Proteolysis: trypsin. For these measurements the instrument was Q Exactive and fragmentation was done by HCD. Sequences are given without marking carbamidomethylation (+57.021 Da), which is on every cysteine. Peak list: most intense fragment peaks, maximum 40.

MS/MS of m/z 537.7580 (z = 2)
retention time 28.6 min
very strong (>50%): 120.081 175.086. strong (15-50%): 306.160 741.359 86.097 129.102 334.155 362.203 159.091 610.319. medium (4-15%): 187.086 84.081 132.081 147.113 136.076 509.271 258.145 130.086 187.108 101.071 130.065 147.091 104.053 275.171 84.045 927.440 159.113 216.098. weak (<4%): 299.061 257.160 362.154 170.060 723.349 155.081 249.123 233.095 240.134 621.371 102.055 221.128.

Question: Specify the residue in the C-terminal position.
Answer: K, lysine.

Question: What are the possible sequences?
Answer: FWMTFSQK
Certainty: very high
Next best: none close

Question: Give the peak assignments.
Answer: [(84.045, "immonium Q-NH3"), (84.081, "immonium K-NH3"), (101.071, "immonium Q"), (104.053, "immonium M"), (120.081, "immonium F"), (129.102, "y1-H2O"), (130.086, "y1-NH3"), (147.113, "y1"), (159.091, "immonium W"), (216.098, "int. SQ"), (221.128, "int. TF-CO"), (233.095, "int. MT"), (249.123, "int. TF"), (257.160, "y2-H2O"), (258.145, "y2-NH3"), (275.171, "y2"), (306.160, "a2"), (334.155, "b2"), (362.203, "y3"), (509.271, "y4"), (610.319, "y5"), (723.349, "y6-H2O"), (741.359, "y6"), (927.440, "y7")]

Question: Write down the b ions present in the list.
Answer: b2.